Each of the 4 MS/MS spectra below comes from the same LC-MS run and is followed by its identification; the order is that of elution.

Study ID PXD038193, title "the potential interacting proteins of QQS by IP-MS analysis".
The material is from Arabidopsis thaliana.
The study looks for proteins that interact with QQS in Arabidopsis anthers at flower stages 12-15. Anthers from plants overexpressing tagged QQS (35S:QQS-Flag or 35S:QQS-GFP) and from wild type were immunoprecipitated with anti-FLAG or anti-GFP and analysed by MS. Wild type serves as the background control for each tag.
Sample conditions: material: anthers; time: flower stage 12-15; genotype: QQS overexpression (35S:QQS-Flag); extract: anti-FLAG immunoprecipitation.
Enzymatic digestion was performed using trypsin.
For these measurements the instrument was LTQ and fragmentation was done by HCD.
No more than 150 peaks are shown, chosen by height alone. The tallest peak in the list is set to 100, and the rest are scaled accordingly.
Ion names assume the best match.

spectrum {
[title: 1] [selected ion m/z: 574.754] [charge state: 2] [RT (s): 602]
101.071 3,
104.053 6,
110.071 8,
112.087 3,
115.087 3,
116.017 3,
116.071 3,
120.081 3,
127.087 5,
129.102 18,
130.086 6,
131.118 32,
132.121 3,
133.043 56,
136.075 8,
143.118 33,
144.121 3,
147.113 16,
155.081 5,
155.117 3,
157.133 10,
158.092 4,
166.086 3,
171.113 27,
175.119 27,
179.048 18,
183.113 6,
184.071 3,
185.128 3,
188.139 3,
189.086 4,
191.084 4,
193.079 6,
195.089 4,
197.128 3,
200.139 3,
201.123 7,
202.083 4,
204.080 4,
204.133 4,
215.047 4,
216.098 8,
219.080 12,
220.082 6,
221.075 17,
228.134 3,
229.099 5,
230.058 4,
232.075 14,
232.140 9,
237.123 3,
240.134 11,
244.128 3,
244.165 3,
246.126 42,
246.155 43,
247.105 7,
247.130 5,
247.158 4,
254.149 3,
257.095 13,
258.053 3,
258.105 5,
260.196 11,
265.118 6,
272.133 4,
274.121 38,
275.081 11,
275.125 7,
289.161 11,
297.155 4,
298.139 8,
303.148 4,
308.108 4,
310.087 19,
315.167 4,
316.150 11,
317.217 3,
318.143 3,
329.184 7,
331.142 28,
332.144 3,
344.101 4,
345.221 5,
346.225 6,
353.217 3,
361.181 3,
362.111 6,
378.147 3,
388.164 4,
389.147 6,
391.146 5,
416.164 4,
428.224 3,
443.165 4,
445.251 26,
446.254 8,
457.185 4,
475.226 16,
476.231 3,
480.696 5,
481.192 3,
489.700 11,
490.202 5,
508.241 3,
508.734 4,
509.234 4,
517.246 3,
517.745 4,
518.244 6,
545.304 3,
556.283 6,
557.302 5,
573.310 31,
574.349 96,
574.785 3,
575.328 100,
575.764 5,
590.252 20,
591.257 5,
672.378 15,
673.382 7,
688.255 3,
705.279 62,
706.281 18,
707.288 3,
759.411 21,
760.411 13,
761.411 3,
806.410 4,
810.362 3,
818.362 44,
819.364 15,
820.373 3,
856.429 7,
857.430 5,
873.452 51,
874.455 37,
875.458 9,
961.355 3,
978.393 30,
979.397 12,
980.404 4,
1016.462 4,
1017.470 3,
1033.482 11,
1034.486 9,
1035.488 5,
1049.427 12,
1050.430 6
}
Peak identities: y1 +R (175.119); y2 +A (246.155); y3 +D (361.181); y4 +N (475.226); y5 +D (590.252); y6 +D (705.279); y7 +L (818.362); y8 +C[Carbamidomethyl] (978.393); y8^2+ (489.700); y9 +A (1049.427); b2 +VA (171.113); b3 +C[Carbamidomethyl] (331.142); y1-NH3 (158.092); y6-NH3 (688.255); y8-H2O^2+ (480.696); a2 (143.118); a3 (303.148); int C[Carbamidomethyl]LD (389.147); imm R-NH3 (112.087); imm C(cam) (133.043); a2 iso1 (144.121); y2 iso1 (247.158); b3 iso1 (332.144); y4 iso1 (476.231); y8^2+ iso1 (490.202); y5 iso1 (591.257); y6 iso1 (706.281); y6 iso2 (707.288); y7 iso1 (819.364); y7 iso2 (820.373); y8 iso1 (979.397); y8 iso2 (980.404); y9 iso1 (1050.430)
Best match: VAC[Carbamidomethyl]LDDNDAR
Chance of being right: 99%
Close rivals: none found
Calculated monoisotopic mass: 1147.4928 Da
Bonds covered: 9 of 9

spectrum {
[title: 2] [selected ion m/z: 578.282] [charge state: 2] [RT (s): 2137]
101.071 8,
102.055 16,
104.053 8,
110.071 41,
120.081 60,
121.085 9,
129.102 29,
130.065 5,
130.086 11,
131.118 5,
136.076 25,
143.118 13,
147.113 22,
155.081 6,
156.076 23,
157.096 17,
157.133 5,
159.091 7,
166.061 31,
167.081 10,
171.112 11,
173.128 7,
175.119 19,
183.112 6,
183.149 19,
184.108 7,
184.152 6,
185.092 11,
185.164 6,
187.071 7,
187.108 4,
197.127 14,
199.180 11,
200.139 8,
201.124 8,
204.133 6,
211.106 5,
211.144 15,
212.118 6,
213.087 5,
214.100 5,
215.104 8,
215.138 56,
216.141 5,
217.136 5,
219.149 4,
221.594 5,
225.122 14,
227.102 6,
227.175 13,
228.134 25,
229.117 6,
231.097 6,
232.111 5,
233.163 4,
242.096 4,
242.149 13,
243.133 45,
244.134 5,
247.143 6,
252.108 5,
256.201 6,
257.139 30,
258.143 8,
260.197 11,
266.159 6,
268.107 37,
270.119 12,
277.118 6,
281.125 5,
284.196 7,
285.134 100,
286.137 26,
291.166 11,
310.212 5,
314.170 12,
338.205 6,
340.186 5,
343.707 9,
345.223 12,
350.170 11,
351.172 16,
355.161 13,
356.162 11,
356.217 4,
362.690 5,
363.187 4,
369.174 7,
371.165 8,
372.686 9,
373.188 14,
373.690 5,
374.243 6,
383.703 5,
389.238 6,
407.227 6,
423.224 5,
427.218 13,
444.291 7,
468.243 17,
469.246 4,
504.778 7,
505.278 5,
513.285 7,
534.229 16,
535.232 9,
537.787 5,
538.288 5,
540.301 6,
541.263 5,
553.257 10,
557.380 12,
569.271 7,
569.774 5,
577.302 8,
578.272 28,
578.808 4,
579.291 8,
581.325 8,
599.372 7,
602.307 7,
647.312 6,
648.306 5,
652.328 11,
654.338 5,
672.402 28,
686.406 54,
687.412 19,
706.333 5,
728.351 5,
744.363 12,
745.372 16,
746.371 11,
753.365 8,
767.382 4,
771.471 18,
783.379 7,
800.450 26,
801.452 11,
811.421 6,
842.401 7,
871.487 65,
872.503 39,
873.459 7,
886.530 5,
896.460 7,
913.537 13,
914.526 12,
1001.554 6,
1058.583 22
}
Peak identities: y1 +K (147.113); y5 (553.257); y6 +V (652.328); y7 +M (783.379); y8 +L (896.460); b3 +QML (373.188); y1-H2O (129.102); y1-NH3 (130.086); b2-H2O (242.096); a1 (101.071); a2 (232.111); precursor-H2O^2+ (569.271); imm M (104.053); imm F (120.081); imm F iso1 (121.085); precursor-H2O^2+ iso1 (569.774)
Best match: QMLMVSGFDK
Chance of being right: 90%
Close rivals: none found
Calculated monoisotopic mass: 1154.5464 Da
Bonds covered: 5 of 9
Likely interfering peptide: ELINPSIEIK [z=2] - b2 (243.133); y2 (260.197); b3 (356.217); y3 (389.238); y6 (686.406); y7 (800.450); y8 (913.537)

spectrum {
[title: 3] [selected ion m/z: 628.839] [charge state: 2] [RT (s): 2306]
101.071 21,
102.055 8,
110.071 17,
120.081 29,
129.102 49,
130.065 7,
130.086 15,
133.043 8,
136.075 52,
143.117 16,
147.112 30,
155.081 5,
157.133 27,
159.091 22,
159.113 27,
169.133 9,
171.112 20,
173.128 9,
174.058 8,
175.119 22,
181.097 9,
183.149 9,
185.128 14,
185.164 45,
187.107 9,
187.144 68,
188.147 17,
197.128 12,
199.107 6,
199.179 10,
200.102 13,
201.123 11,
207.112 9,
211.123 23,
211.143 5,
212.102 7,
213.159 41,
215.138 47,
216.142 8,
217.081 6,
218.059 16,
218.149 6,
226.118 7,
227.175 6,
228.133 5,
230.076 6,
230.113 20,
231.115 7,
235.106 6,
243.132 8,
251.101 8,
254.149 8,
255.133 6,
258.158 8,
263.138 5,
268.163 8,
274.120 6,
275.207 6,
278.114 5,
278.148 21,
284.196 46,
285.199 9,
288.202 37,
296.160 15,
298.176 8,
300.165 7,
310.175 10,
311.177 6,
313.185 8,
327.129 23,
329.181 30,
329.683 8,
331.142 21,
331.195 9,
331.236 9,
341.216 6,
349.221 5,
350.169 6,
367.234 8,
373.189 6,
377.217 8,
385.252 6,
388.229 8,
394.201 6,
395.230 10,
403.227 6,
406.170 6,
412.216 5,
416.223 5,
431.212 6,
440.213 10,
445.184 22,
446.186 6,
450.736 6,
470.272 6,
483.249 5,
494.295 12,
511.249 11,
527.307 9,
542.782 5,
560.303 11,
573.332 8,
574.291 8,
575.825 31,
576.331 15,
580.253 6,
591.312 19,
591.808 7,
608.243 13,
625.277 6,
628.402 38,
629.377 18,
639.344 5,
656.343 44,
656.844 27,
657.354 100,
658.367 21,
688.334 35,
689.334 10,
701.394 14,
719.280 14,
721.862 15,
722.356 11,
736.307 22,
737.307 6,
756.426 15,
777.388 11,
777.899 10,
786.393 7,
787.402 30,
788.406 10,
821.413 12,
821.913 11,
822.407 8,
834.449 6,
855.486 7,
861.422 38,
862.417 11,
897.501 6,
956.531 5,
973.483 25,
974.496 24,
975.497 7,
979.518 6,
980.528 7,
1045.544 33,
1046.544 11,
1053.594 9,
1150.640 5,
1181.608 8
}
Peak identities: y1 +R (175.119); y4 +GVG (388.229); y6 +GE (574.291); y7 +N (688.334); y8 +V (787.402); y8^2+ (394.201); y9 +W (973.483); b2 +GL (171.112); b3 +I (284.196); b4 +W (470.272); a2 (143.117); imm E (102.055); imm W (159.091); b3 iso1 (285.199); y7 iso1 (689.334); y8 iso1 (788.406)
Best match: GLIWVNGEGVGR
Chance of being right: 90%
Close rivals: none found
Calculated monoisotopic mass: 1255.6673 Da
Bonds covered: 7 of 11
Likely interfering peptide: C[Carbamidomethyl]GINYQPPTVVPGGDLAK [z=3] - y1 (147.112); b2 (218.059); y2 (218.149); b3 (331.142); b4 (445.184); y6 (560.303); y7 (657.354); b6 (736.307); y8 (756.426); y9 (855.486); y11 (1053.594); y12 (1150.640)

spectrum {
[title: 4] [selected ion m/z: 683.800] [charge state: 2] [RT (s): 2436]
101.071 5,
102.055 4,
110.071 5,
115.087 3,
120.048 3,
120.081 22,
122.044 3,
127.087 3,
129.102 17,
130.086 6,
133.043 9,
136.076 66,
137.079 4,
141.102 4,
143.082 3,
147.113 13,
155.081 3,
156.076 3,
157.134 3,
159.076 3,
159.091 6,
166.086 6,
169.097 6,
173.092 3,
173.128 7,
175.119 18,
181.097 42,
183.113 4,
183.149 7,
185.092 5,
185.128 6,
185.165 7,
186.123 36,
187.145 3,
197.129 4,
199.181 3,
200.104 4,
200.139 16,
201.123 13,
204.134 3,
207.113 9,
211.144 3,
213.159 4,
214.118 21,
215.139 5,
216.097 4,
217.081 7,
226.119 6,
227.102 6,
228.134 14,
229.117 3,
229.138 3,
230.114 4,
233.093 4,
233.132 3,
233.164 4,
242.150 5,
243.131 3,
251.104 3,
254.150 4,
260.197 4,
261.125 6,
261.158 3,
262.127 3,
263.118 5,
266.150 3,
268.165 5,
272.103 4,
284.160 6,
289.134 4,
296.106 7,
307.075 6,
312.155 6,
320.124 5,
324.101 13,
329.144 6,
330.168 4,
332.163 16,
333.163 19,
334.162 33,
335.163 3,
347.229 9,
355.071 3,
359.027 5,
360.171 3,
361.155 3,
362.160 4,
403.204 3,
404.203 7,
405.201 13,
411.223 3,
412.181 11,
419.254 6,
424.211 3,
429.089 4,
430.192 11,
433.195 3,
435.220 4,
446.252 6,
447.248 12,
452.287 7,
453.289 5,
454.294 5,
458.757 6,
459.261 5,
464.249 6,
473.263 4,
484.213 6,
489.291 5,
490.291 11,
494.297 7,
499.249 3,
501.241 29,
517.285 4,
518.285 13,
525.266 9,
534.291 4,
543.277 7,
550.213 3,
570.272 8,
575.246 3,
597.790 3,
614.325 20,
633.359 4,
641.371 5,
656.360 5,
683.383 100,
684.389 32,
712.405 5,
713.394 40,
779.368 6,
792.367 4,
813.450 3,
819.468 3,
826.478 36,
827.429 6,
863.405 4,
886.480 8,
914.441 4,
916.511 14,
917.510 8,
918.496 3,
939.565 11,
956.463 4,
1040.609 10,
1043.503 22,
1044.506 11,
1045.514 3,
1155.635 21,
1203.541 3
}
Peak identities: y1 +K (147.113); y2 +I (260.197); y3 +S (347.229); y4 +F (494.297); y5 +F (641.371); y6 +A (712.405); y7 +D (827.429); y8 +E (956.463); y9 +S (1043.503); y10 +C[Carbamidomethyl] (1203.541); b2 +YC[Carbamidomethyl] (324.101); y1-H2O (129.102); y1-NH3 (130.086); a2 (296.106); imm E (102.055); imm F (120.081); imm C(cam) (133.043); imm Y (136.076); imm Y iso1 (137.079); y9 iso1 (1044.506); y9 iso2 (1045.514)
Best match: YC[Carbamidomethyl]SEDAFFSIK
Chance of being right: 99%
Close rivals: none found
Calculated monoisotopic mass: 1365.5911 Da
Bonds covered: 10 of 10